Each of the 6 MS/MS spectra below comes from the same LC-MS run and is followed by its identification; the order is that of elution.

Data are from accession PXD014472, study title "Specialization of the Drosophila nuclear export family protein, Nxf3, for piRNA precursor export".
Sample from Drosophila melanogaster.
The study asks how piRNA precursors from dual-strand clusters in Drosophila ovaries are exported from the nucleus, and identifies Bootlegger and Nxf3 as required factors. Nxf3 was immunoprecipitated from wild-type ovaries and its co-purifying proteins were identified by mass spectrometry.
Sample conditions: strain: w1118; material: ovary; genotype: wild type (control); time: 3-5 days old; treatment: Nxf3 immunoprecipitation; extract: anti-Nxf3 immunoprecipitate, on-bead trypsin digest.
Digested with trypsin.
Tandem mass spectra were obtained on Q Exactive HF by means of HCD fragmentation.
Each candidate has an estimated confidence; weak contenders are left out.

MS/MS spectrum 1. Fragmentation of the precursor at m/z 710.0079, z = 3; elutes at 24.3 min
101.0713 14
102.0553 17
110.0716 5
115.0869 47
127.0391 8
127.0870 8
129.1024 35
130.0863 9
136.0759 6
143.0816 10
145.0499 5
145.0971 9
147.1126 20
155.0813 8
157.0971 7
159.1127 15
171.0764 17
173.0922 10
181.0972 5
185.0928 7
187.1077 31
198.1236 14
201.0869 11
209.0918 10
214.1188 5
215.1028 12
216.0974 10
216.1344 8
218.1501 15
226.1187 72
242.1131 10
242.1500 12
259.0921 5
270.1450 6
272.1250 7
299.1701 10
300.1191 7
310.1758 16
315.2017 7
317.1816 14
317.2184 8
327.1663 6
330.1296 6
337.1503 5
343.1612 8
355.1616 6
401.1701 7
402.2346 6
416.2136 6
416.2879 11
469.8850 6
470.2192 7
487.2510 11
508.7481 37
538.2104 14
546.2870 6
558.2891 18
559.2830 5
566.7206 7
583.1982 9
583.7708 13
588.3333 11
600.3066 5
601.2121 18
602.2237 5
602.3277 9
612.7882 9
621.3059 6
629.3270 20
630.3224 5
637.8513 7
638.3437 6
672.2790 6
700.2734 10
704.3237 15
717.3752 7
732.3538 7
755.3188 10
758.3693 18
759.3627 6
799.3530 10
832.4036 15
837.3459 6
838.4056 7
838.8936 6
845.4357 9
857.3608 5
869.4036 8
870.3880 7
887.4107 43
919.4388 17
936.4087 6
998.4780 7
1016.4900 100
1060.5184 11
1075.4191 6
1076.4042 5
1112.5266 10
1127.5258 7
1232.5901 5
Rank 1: SKEAAAAEEPQPSDEGDVVAK
Chance of being right: 0.99
Other contenders: -
Formula: C88H142N24O37 | Calculated mass: 2126.9968 Da | Source protein: LD15904p (pzg, Q9VP57) | Organism: Drosophila melanogaster
Labelled peaks: imm Q at 101.07, imm E at 102.06, int AA-CO at 115.09, y1-H2O at 129.10, y1-NH3 at 130.09, int AA at 143.08, y1 at 147.11, int PS-CO at 157.10, y3²⁺ at 159.11, b3²⁺ at 173.09, int PS at 185.09, int DV-CO at 187.11, b2-H2O at 198.12, int EA at 201.09, int AAA at 214.12, int DV at 215.10, b2 at 216.13, y2 at 218.15, int PQ at 226.12, int EE at 259.09, int EAA at 272.13, int PSD at 300.12, a3 at 317.18, y3 at 317.22, b3-H2O at 327.17, int AEE at 330.13, int EPQ-H2O at 337.15, int EAAA at 343.16, int EPQ at 355.16, int AAEE at 401.17, b4 at 416.21, y4 at 416.29, b5 at 487.25, y10²⁺ at 508.75, b6 at 558.29, y6 at 588.33, int PSDEGD at 601.21, y12-NH3²⁺ at 612.79, y12²⁺ at 621.31, b7 at 629.33, y7 at 717.38, b8 at 758.37, b16²⁺ at 799.35, y8 at 832.40, b9-H2O at 869.40, b9-NH3 at 870.39, b9 at 887.41, y9 at 919.44, y10-H2O at 998.48, y10 at 1016.49, b11 at 1112.53, y11-NH3 at 1127.53

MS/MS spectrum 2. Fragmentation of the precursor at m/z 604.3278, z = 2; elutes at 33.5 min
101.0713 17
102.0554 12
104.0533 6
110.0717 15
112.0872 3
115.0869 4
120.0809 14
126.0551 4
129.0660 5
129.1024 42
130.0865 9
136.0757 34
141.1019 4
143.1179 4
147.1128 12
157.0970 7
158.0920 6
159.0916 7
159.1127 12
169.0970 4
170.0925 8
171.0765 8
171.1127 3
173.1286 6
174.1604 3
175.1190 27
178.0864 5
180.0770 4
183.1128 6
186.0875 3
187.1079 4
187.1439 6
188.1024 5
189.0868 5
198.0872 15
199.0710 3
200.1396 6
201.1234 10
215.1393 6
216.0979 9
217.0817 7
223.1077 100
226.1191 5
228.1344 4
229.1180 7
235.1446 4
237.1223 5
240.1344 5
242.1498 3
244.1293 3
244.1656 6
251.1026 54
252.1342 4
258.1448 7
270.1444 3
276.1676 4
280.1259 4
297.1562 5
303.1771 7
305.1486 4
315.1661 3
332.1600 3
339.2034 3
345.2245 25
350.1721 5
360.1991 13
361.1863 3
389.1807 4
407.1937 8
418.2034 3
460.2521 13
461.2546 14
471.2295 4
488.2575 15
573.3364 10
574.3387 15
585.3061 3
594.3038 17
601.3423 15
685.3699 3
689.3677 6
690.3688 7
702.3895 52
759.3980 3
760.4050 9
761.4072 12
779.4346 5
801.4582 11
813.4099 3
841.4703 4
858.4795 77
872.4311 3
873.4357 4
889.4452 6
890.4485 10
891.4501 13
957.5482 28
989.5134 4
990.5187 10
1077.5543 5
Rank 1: SYVGVTLQGQR
Chance of being right: 0.99
Other contenders: -
Formula: C52H86N16O17 | Calculated mass: 1206.6357 Da
Labelled peaks: imm Q at 101.07, imm R-NH3 at 112.09, int VG-CO at 129.10, imm Y at 136.08, int VG at 157.10, y1-NH3 at 158.09, int VT-CO at 173.13, y1 at 175.12, int VT-H2O at 183.11, int QG at 186.09, int TL-CO at 187.14, int VT at 201.12, int TL at 215.14, a2 at 223.11, int GVT-H2O at 240.13, int LQ at 242.15, b2 at 251.10, int GVT at 258.14, y2 at 303.18, b3-H2O at 332.16, b3 at 350.17, y3 at 360.20, b4-H2O at 389.18, b4 at 407.19, y4-NH3 at 471.23, y4 at 488.26, y5 at 601.34, y6-NH3 at 685.37, y6 at 702.39, y7 at 801.46, y8 at 858.48, y9 at 957.55

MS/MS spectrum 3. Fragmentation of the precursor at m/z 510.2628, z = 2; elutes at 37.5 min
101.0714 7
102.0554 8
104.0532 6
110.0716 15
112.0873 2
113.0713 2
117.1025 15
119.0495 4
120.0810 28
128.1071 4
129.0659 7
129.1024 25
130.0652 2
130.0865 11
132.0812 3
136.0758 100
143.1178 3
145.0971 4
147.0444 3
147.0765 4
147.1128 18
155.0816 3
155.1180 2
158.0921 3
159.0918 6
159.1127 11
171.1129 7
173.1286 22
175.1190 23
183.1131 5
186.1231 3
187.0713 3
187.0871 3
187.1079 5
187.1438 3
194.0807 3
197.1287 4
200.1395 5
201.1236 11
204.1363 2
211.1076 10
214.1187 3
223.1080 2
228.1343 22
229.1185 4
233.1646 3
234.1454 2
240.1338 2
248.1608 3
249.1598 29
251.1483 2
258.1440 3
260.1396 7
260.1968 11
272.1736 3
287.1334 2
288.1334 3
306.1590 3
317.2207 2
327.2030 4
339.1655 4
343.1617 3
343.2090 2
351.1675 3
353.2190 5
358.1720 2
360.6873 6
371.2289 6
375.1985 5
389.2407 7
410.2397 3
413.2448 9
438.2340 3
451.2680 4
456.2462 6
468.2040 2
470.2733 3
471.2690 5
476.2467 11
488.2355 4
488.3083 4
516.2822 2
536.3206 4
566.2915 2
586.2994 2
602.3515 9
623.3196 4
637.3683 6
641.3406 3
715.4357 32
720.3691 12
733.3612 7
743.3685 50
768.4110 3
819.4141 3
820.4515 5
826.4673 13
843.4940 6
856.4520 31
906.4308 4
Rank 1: LGEPGDYLR
Chance of being right: 0.99
Other contenders: -
Formula: C45H70N12O15 | Calculated mass: 1018.5084 Da | Source protein: Histone PARylation factor 1-like (CG1218, Q9VNI3) | Organism: Drosophila melanogaster
Labelled peaks: imm E at 102.06, imm R-NH3 at 112.09, imm Y at 136.08, a2 at 143.12, y1-NH3 at 158.09, b2 at 171.11, y1 at 175.12, y6²⁺ at 360.69, y3 at 451.27, y4 at 566.29, y5 at 623.32, y6 at 720.37, y8 at 906.43

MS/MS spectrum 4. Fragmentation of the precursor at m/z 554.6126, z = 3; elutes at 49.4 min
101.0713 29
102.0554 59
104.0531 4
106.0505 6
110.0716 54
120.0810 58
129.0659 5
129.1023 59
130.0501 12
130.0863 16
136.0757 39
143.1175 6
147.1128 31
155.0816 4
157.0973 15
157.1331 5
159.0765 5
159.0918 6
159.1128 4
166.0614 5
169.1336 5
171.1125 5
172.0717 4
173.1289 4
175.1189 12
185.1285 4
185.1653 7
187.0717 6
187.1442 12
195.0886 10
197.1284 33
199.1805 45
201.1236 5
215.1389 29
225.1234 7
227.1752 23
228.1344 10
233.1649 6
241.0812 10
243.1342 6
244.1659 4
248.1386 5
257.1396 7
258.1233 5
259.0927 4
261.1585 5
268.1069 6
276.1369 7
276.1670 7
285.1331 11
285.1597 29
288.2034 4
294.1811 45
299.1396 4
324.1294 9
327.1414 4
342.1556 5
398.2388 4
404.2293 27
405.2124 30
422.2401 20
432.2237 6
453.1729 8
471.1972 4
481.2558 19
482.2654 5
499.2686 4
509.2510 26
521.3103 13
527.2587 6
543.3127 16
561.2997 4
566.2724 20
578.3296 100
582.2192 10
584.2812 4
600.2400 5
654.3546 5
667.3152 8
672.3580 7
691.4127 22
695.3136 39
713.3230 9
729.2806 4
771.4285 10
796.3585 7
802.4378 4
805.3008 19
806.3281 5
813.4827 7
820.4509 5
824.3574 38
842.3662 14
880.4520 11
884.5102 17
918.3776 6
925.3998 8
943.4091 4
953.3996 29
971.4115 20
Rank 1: ELFHGEEELGVQFK
Chance of being right: 0.99
Other contenders: -
Formula: C76H112N18O24 | Calculated mass: 1660.8097 Da
Labelled peaks: imm Q at 101.07, a1 at 102.06, imm H at 110.07, imm F at 120.08, y1-H2O at 129.10, y1-NH3 at 130.09, int LG-CO at 143.12, y1 at 147.11, int GV at 157.10, int GE-CO at 159.08, int LG at 171.11, int GE at 187.07, int HG at 195.09, a2 at 215.14, b2-H2O at 225.12, int VQ at 228.13, int EE-H2O at 241.08, b2 at 243.13, int FH-CO at 257.14, int EE at 259.09, y4²⁺ at 261.16, int FH at 285.13, y2 at 294.18, int HGE at 324.13, int FHG at 342.16, int LGVQ at 398.24, y3-H2O at 404.23, y3-NH3 at 405.21, y3 at 422.24, int GVQF at 432.22, int HGEE at 453.17, int FHGE at 471.20, a4 at 499.27, b4-H2O at 509.25, y4 at 521.31, b4 at 527.26, y5-NH3 at 561.30, b5-H2O at 566.27, y5 at 578.33, b5 at 584.28, y6 at 691.41, b6-H2O at 695.31, b6 at 713.32, y7-H2O at 802.44, y7 at 820.45, b7-H2O at 824.36, b7 at 842.37, a8 at 943.41, b8-H2O at 953.40, b8 at 971.41

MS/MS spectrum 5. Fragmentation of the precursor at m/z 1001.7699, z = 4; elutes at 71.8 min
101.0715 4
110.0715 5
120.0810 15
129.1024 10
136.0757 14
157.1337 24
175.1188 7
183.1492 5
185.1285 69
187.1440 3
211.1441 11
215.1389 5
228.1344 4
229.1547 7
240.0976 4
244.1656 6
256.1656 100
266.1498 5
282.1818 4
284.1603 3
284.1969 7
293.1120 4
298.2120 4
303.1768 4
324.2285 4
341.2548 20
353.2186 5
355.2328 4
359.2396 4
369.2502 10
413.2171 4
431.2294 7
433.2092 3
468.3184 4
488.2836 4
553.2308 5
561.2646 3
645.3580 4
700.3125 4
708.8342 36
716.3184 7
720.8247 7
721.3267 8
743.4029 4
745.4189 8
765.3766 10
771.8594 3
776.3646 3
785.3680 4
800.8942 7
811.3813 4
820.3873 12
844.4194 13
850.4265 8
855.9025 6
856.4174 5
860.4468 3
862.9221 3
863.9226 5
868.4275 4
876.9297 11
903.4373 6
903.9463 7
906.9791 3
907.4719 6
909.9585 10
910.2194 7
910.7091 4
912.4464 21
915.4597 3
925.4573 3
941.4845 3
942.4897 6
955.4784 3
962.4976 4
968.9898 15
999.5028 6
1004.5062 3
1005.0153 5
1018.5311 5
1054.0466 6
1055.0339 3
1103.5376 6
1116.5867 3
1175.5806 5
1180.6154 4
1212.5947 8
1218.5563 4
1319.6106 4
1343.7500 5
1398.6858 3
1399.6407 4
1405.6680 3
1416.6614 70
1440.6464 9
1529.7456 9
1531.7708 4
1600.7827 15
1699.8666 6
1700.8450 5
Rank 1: LAALPPAFSSEKPYATEYALALVALPTDNEDKEEALR
Chance of being right: 0.99
Other contenders: -
Formula: C181H283N43O59 | Calculated mass: 4003.0466 Da | Source protein: Staphylococcal nuclease domain-containing protein 1 (Tudor-SN, Q9W0S7) | Organism: Drosophila melanogaster
Labelled peaks: imm F at 120.08, imm Y at 136.08, a2 at 157.13, y1 at 175.12, int LP-CO at 183.15, b2 at 185.13, int LP at 211.14, b3 at 256.17, int PPA at 266.15, int ALP at 282.18, int ALV at 284.20, int EY at 293.11, int LAL at 298.21, a4 at 341.25, int AALP at 353.22, int ALVA at 355.23, y3 at 359.24, b4 at 369.25, int PPAF at 413.22, int PYAT at 433.21, y4 at 488.28, y12²⁺ at 708.83, y6 at 745.42, y13²⁺ at 765.38, y14²⁺ at 800.89, y15²⁺ at 850.43, y7 at 860.45, y16²⁺ at 906.98, y17²⁺ at 942.49, b18²⁺ at 968.99, b19²⁺ at 1004.51, b19²⁺+i at 1005.02, y9 at 1103.54, y10 at 1218.56, y11 at 1319.61, y12-NH3 at 1399.64, y12 at 1416.66, y13 at 1529.75, y14 at 1600.78

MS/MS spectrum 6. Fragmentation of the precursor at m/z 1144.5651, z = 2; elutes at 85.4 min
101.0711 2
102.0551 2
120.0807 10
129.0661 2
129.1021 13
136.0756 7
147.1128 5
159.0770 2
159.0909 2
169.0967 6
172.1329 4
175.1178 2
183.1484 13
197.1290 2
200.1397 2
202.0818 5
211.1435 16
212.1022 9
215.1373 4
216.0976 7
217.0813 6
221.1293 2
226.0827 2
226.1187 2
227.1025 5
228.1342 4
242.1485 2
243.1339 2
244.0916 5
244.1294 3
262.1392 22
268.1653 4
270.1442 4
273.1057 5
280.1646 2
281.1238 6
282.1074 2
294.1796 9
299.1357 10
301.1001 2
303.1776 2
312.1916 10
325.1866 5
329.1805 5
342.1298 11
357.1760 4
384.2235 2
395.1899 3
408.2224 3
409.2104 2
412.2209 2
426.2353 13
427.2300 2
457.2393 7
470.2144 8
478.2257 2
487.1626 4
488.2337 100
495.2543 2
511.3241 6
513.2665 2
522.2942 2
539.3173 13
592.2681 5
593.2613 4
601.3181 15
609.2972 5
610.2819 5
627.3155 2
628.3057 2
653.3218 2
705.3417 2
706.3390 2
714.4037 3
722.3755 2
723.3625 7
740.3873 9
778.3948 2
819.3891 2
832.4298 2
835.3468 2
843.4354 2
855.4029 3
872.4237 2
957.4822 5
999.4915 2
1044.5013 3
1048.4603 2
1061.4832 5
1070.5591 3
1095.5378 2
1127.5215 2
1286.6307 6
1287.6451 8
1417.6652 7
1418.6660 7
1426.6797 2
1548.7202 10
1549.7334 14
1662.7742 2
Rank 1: NSPLTNIMMSELNELLPEDK
Chance of being right: 0.99
Other contenders: -
Formula: C97H162N24O35S2 | Calculated mass: 2287.1076 Da | Source protein: Eukaryotic translation initiation factor 3 subunit H (eIF3h, Q9U9Q4) | Organism: Drosophila melanogaster
Labelled peaks: imm E at 102.06, y1-H2O at 129.10, y1 at 147.11, int PL-CO at 183.15, int LT-H2O at 197.13, int NI-CO at 200.14, b2 at 202.08, int PL at 211.14, int LT at 215.14, int TN at 216.10, int SE at 217.08, int NE-H2O at 226.08, int PE at 227.10, int NI at 228.13, int EL at 243.13, int NE at 244.09, y2-H2O at 244.13, y2 at 262.14, b3-H2O at 281.12, b3-NH3 at 282.11, int PLT-H2O at 294.18, b3 at 299.14, int PLT at 312.19, int LTN at 329.18, int PED at 342.13, int ELN at 357.18, a4 at 384.22, b4-NH3 at 395.19, b4 at 412.22, int PLTN at 426.24, y4 at 488.23, b5-H2O at 495.25, b5 at 513.27, int PLTNI at 539.32, y5 at 601.32, b6-H2O at 609.30, b6-NH3 at 610.28, b6 at 627.32, y6 at 714.40, b7-H2O at 722.38, b7-NH3 at 723.36, b7 at 740.39, y7 at 843.44, y8 at 957.48, y9 at 1070.56, y11 at 1286.63, y11+i at 1287.65, y12 at 1417.67, y12+i at 1418.67, y13 at 1548.72, y13+i at 1549.73